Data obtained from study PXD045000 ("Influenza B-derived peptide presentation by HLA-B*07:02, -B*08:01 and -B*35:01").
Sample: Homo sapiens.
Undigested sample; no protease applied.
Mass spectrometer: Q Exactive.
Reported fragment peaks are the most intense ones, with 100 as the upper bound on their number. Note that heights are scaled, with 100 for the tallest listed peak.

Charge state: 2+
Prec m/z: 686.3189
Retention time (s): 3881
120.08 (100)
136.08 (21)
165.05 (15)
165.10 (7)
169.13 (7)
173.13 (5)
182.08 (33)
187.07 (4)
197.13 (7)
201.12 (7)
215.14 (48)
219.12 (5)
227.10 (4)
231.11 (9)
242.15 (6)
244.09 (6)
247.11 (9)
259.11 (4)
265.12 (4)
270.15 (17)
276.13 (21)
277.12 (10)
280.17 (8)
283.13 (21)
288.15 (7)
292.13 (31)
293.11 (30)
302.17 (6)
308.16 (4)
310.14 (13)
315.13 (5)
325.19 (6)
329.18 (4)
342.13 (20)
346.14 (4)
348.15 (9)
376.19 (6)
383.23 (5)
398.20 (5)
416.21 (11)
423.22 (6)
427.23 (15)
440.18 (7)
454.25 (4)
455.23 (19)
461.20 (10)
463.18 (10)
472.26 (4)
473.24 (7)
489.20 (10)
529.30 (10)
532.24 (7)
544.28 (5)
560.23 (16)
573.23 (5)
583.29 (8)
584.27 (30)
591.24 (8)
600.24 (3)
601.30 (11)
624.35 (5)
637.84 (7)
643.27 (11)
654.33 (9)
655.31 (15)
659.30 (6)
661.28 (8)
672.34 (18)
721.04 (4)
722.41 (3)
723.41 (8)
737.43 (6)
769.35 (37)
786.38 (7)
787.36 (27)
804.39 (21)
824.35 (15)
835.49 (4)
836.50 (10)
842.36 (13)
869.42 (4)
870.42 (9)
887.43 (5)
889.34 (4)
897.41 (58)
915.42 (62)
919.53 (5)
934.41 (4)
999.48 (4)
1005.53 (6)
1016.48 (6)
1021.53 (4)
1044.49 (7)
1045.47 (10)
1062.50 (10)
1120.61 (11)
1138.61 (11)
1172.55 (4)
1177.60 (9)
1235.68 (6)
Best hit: QPVFEADQFQY
Confidence: 0.99
Monoisotopic mass: 1370.6143 Da
Mass error: +6.5 ppm
Source protein: T-cell activation Rho GTPase-activating protein (TAGAP, Q8N103)
Protein positions: 715-725
Taxon: Homo sapiens
Observed mass: 1370.623 Da
Residues the ladder does not order: Q1-V3
Fragment assignments: 182.08 y1 +Y | 310.14 y2 +Q | 325.19 b3 +QPV | 472.26 b4 +F | 601.30 b5 +E | 672.34 b6 +A | 787.36 b7 +D | 915.42 b8 +Q | 1062.50 b9 +F | 292.13 y2-H2O | 293.11 y2-NH3 | 440.18 y3-NH3 | 308.16 b3-NH3 | 454.25 b4-H2O | 455.23 b4-NH3 | 583.29 b5-H2O | 584.27 b5-NH3 | 654.33 b6-H2O | 655.31 b6-NH3 | 769.35 b7-H2O | 897.41 b8-H2O | 1044.49 b9-H2O | 1045.47 b9-NH3 | 1172.55 b10-H2O | 887.43 a8 | 315.13 internal ADQ | 348.15 internal FEA | 376.19 internal VFE | 463.18 internal FEAD | 473.24 internal PVFE | 544.28 internal PVFEA | 659.30 internal PVFEAD | 136.08 Imm-Y